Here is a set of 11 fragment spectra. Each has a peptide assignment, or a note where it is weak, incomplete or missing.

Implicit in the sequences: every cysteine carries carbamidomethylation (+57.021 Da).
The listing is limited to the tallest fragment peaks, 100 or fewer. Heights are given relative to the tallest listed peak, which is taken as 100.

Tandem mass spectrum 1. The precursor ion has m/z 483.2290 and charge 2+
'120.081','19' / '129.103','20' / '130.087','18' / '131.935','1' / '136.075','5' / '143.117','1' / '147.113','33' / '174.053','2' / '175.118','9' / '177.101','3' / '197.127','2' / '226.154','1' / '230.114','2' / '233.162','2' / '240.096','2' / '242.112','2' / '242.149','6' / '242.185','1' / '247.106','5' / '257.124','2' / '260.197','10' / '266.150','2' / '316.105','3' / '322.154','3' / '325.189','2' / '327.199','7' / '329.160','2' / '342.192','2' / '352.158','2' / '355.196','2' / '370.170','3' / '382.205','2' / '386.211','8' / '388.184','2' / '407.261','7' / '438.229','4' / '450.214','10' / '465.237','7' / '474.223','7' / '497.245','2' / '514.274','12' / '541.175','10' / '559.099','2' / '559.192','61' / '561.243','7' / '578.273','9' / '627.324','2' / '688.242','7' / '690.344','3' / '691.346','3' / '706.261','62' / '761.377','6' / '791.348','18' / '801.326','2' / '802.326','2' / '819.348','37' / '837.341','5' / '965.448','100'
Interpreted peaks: 175.118 -> y1; 322.154 -> y2; 450.214 -> y3; 578.273 -> y4; 691.346 -> y5; 388.184 -> b3; 791.348 -> b6; 386.211 -> y3-CH4SO; 514.274 -> y4-CH4SO; 561.243 -> y4-NH3; 370.170 -> b3-H2O; 247.106 -> a2; 474.223 -> parent-H2O²⁺; 965.448 -> parent; 136.075 -> imm(Y)
Match: (-17.03)-QYLQQM(+15.99)R
Chance of being right: 0.90
Monoisotopic mass: 964.4437 Da | Source protein: Actin-related protein 2/3 complex subunit 3 (LOC113503053, A0A7E5WIQ5) | Organism: Trichoplusia ni

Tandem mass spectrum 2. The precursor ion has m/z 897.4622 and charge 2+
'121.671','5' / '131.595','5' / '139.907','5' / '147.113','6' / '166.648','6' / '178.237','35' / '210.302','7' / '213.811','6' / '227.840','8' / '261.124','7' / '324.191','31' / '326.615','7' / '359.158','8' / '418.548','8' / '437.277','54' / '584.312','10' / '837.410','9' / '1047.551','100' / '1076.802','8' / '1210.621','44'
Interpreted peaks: 147.113 -> y1; 837.410 -> y8; 1047.551 -> y10; 1210.621 -> y11; 324.191 -> b3; 437.277 -> b4; 584.312 -> b5; 261.124 -> internal YP
Match: (-17.03)-QVLLM(+15.99)YPIMSTGNTVK
Chance of being right: 0.90
Monoisotopic mass: 1792.9103 Da

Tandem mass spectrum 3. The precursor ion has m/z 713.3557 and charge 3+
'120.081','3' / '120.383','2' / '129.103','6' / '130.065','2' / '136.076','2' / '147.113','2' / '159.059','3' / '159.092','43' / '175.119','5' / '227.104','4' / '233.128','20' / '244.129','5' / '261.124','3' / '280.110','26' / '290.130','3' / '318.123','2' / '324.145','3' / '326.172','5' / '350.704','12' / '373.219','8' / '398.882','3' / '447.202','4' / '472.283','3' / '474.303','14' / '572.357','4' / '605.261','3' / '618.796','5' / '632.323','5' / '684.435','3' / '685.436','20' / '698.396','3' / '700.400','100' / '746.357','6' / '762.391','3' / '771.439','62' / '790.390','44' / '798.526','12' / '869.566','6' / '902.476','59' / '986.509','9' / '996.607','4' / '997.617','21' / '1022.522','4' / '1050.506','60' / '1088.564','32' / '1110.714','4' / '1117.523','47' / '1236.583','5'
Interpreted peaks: 175.119 -> y1; 474.303 -> y4; 700.400 -> y6; 350.704 -> y6²⁺; 771.439 -> y7; 902.476 -> y8; 1088.564 -> y9; 632.323 -> b5; 790.390 -> b7; 1050.506 -> b9; 1236.583 -> b10; 618.796 -> b10²⁺; 986.509 -> b9-CH4SO; 762.391 -> a7; 227.104 -> internal PE; 233.128 -> internal PY-CO; 261.124 -> internal PY; 326.172 -> internal PEV; 447.202 -> internal PYW; 136.076 -> imm(Y); 159.092 -> imm(W)
Match: RQTM(+15.99)VGTPYWMAPEVVTR
Chance of being right: 0.90
Monoisotopic mass: 2137.0449 Da

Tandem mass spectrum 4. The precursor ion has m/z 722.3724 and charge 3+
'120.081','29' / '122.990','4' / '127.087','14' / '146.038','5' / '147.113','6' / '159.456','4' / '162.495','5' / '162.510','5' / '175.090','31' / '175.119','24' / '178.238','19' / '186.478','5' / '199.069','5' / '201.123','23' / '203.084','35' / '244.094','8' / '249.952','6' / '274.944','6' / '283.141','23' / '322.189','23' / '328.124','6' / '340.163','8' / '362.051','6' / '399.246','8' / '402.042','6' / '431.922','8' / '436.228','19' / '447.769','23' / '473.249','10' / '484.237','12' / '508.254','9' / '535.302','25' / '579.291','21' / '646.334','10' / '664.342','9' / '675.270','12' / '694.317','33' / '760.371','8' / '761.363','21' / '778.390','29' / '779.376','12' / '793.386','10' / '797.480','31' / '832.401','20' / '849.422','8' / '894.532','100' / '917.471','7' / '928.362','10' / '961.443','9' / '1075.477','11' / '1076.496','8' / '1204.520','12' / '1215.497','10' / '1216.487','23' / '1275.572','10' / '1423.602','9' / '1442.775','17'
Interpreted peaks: 147.113 -> y1; 797.480 -> y7; 399.246 -> y7²⁺; 894.532 -> y8; 447.769 -> y8²⁺; 484.237 -> b5; 675.270 -> internal PM(+15.99)ETEA
Match: SPEAVPM(+15.99)ETEALPPPLETIK
Chance of being right: 0.60

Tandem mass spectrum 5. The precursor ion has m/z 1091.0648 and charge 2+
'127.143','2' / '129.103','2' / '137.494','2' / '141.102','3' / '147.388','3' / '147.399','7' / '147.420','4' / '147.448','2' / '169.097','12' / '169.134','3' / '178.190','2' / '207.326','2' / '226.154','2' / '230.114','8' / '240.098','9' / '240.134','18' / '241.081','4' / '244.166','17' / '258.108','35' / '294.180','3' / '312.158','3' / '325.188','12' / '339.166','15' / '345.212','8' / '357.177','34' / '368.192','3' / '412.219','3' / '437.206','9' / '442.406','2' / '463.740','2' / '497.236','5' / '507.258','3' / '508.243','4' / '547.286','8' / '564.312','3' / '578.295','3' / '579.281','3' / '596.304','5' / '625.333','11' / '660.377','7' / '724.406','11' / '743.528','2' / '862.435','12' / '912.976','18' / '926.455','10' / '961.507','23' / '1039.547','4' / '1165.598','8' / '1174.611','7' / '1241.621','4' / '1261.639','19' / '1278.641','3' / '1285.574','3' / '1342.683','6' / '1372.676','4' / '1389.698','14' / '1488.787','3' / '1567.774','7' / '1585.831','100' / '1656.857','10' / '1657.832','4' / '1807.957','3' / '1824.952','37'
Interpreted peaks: 244.166 -> y2; 345.212 -> y3; 547.286 -> y5; 660.377 -> y6; 862.435 -> y8; 961.507 -> y9; 1174.611 -> y11; 1261.639 -> y12; 1389.698 -> y13; 1488.787 -> y14; 1585.831 -> y15; 1656.857 -> y16; 1824.952 -> y18; 912.976 -> y18²⁺; 258.108 -> b2; 357.177 -> b3; 596.304 -> b6; 129.103 -> y1-H2O; 226.154 -> y2-H2O; 1372.676 -> y13-NH3; 1807.957 -> y18-NH3; 240.098 -> b2-H2O; 241.081 -> b2-NH3; 339.166 -> b3-H2O; 437.206 -> b4-NH3; 507.258 -> b5-H2O; 508.243 -> b5-NH3; 578.295 -> b6-H2O; 579.281 -> b6-NH3; 230.114 -> a2; 141.102 -> internal PA-CO; 169.097 -> internal PA; 240.134 -> internal PAA; 325.188 -> internal PVQ; 412.219 -> internal PVQS; 564.312 -> internal PAAPVQ; 625.333 -> internal PVQSNV
Match: QEVPAAPVQSNVVSDIMATPK
Chance of being right: 0.99
Monoisotopic mass: 2180.1147 Da | Source protein: Ecotropic viral integration site 5 ortholog isoform X1 (LOC113495583, A0A7E5VPF0) | Organism: Trichoplusia ni

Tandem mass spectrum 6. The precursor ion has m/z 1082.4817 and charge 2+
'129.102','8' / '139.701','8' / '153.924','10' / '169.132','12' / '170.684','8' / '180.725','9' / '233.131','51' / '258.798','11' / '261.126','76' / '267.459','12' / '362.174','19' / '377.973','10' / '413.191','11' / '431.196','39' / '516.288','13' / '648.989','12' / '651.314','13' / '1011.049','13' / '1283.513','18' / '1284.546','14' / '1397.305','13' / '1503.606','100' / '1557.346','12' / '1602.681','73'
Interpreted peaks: 651.314 -> y5; 1283.513 -> y10; 1503.606 -> y12; 1602.681 -> y13; 261.126 -> b2; 362.174 -> b3; 129.102 -> y1-H2O; 431.196 -> b4-H2O; 233.131 -> a2
Match: M(+15.99)LTSIVGYNEEEMNNEFK
Chance of being right: 0.90
Monoisotopic mass: 2162.9500 Da

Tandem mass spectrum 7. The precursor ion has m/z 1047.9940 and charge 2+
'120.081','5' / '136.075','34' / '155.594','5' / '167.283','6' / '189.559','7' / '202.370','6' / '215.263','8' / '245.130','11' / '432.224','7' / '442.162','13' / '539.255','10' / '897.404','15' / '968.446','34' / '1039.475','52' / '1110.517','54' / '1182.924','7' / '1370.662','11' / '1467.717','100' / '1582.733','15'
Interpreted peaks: 539.255 -> y4; 897.404 -> y8; 968.446 -> y9; 1039.475 -> y10; 1110.517 -> y11; 1467.717 -> y14; 1582.733 -> y15; 1370.662 -> b13; 245.130 -> internal PF; 442.162 -> internal YYD; 120.081 -> imm(F); 136.075 -> imm(Y)
Match: SVYYDPFLAAAATADSNYR
Chance of being right: 0.90
Monoisotopic mass: 2093.9694 Da | Source protein: RNA binding protein fox-1 homolog 3 isoform X4 (LOC118266813, A0A9R0F4W6) | Organism: Spodoptera frugiperda

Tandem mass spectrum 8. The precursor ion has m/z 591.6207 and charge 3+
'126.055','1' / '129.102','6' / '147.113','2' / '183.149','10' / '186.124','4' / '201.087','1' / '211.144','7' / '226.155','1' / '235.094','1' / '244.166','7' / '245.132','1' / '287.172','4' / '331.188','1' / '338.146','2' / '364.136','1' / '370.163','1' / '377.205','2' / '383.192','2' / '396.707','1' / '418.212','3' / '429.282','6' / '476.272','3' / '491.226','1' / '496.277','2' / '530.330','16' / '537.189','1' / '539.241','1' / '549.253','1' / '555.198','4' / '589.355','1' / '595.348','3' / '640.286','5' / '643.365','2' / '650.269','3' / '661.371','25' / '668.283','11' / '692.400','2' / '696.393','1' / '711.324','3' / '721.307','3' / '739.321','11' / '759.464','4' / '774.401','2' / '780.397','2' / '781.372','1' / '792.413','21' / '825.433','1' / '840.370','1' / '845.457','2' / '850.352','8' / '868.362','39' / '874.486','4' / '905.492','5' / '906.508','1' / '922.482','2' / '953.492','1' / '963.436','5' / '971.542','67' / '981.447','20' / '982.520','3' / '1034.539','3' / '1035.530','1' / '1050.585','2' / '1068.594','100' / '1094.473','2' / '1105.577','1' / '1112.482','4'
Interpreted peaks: 147.113 -> y1; 244.166 -> y2; 429.282 -> y4; 530.330 -> y5; 661.371 -> y6; 331.188 -> y6²⁺; 792.413 -> y7; 396.707 -> y7²⁺; 905.492 -> y8; 1034.539 -> y9; 1105.577 -> y10; 201.087 -> b2; 338.146 -> b3; 555.198 -> b5; 668.283 -> b6; 739.321 -> b7; 370.163 -> b7²⁺; 868.362 -> b8; 981.447 -> b9; 491.226 -> b9²⁺; 1112.482 -> b10; 129.102 -> y1-H2O; 226.155 -> y2-H2O; 643.365 -> y6-H2O; 774.401 -> y7-H2O; 537.189 -> b5-H2O; 650.269 -> b6-H2O; 721.307 -> b7-H2O; 850.352 -> b8-H2O; 963.436 -> b9-H2O; 1094.473 -> b10-H2O; 640.286 -> a6; 711.324 -> a7; 840.370 -> a8; 186.124 -> internal GK; 245.132 -> internal LM; 287.172 -> internal TGK; 364.136 -> internal MMT; 418.212 -> internal MTGK
Match: EAHGCLAELMMTGKPK
Chance of being right: 0.99
Monoisotopic mass: 1771.8419 Da

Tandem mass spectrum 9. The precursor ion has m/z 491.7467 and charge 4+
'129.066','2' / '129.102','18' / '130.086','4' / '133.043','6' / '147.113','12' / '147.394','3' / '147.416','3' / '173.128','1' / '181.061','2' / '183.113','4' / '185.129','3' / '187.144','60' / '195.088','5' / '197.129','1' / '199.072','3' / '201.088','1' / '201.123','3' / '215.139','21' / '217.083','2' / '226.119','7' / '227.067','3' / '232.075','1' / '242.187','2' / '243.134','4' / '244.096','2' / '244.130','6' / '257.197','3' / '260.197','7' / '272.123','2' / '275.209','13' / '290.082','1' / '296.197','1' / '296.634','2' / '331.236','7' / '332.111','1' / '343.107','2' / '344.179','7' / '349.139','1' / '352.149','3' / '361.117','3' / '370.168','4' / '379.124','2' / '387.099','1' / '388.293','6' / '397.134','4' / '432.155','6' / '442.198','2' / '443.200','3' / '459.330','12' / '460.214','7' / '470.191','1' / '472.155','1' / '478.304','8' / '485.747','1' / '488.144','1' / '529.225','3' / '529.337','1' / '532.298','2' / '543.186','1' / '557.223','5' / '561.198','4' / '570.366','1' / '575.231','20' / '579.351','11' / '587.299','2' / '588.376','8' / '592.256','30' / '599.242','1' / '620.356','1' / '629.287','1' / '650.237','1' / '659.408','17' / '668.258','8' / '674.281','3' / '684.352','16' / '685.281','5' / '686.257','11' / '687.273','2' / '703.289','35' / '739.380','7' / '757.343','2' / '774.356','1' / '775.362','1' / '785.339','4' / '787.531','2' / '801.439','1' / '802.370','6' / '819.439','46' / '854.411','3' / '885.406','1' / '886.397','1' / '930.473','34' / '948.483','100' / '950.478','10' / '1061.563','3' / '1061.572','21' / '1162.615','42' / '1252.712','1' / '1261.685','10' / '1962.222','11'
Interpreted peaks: 147.113 -> y1; 275.209 -> y2; 388.293 -> y3; 459.330 -> y4; 588.376 -> y5; 659.408 -> y6; 819.439 -> y7; 948.483 -> y8; 1061.563 -> y9; 1162.615 -> y10; 1261.685 -> y11; 244.130 -> b2; 575.231 -> b5; 703.289 -> b6; 352.149 -> b6²⁺; 129.102 -> y1-H2O; 130.086 -> y1-NH3; 257.197 -> y2-H2O; 570.366 -> y5-H2O; 930.473 -> y8-H2O; 226.119 -> b2-H2O; 442.198 -> b4-H2O; 557.223 -> b5-H2O; 685.281 -> b6-H2O; 785.339 -> b7-NH3; 443.200 -> b8-H2O²⁺; 173.128 -> internal VT-CO; 183.113 -> internal VT-H2O; 185.129 -> internal AI; 187.144 -> internal TI-CO; 197.129 -> internal TI-H2O; 199.072 -> internal TD-H2O; 201.088 -> internal AE; 201.123 -> internal VT; 215.139 -> internal TI; 217.083 -> internal TD; 232.075 -> internal CA; 242.187 -> internal IK; 243.134 -> internal IE; 272.123 -> internal AEA; 290.082 -> internal EC; 332.111 -> internal TDD; 343.107 -> internal ECA-H2O; 361.117 -> internal ECA; 432.155 -> internal CAEA; 133.043 -> imm(C(cam))
Match: DKTDDQVTIECAEAIKK
Chance of being right: 0.98
Monoisotopic mass: 1962.9568 Da

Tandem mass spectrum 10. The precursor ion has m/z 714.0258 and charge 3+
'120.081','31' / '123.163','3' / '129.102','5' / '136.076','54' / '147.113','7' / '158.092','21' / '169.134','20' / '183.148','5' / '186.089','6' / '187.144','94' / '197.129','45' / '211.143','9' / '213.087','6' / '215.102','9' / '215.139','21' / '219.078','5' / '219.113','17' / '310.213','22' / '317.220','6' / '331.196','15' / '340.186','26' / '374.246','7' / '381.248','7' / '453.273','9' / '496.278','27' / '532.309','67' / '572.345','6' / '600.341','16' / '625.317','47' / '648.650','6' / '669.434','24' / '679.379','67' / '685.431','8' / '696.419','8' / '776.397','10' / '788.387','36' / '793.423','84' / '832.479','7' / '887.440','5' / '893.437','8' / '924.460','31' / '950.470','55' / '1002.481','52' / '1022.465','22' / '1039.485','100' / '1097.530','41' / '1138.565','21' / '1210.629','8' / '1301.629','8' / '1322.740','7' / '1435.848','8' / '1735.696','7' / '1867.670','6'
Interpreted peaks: 147.113 -> y1; 317.220 -> y3; 374.246 -> y4; 532.309 -> y6; 679.379 -> y7; 340.186 -> y7²⁺; 793.423 -> y8; 924.460 -> y9; 1039.485 -> y10; 1138.565 -> y11; 1301.629 -> y12; 215.139 -> b2; 129.102 -> y1-H2O; 776.397 -> y8-NH3; 1022.465 -> y10-NH3; 197.129 -> b2-H2O; 187.144 -> a2; 183.148 -> internal LP-CO; 211.143 -> internal LP; 215.102 -> internal VD; 310.213 -> internal LPV; 381.248 -> internal PVIA; 496.278 -> internal PVIAD; 625.317 -> internal PVIADE; 120.081 -> imm(F); 136.076 -> imm(Y)
Match: TLPVIADEYVDMNFGTGAVK
Chance of being right: 0.99
Monoisotopic mass: 2139.0558 Da | Source protein: Valine--tRNA ligase (LOC113491923, A0A7E5V9I1) | Organism: Trichoplusia ni

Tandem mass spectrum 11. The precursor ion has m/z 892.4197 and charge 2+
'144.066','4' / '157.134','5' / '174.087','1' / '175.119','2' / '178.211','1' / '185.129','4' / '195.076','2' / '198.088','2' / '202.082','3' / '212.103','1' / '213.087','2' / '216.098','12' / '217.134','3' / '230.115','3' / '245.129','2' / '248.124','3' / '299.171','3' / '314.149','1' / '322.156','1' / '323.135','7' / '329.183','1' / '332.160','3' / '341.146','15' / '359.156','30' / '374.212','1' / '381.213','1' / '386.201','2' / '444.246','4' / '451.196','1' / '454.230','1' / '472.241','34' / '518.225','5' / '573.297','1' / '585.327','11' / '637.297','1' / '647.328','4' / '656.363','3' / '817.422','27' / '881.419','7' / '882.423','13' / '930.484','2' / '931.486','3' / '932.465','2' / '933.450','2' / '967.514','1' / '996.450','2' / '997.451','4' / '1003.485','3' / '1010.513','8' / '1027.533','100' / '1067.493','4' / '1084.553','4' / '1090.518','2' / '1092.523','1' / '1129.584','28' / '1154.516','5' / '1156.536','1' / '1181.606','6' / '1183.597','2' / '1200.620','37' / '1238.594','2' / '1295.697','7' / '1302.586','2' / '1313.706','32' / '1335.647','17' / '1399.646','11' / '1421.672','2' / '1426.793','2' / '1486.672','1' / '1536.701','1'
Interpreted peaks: 175.119 -> y1; 322.156 -> y2; 451.196 -> y3; 637.297 -> y5; 881.419 -> y7; 996.450 -> y8; 1154.516 -> y10; 185.129 -> b2; 299.171 -> b3; 386.201 -> b4; 573.297 -> y5-CH4SO; 817.422 -> y7-CH4SO; 1003.485 -> y9-CH4SO; 1090.518 -> y10-CH4SO; 1421.672 -> y13-CH4SO; 157.134 -> a2
Match: AINSPFSADPFSVEM(+15.99)R
Chance of being right: 0.90
Monoisotopic mass: 1782.8247 Da

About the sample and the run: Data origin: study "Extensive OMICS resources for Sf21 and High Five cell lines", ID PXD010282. The study's record names Spodoptera frugiperda and Trichoplusia ni. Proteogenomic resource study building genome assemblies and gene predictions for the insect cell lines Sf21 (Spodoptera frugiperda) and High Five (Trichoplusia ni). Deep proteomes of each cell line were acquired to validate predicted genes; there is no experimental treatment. The peptides result from digestion with trypsin. Note that fragments of known charge are reported as if singly charged.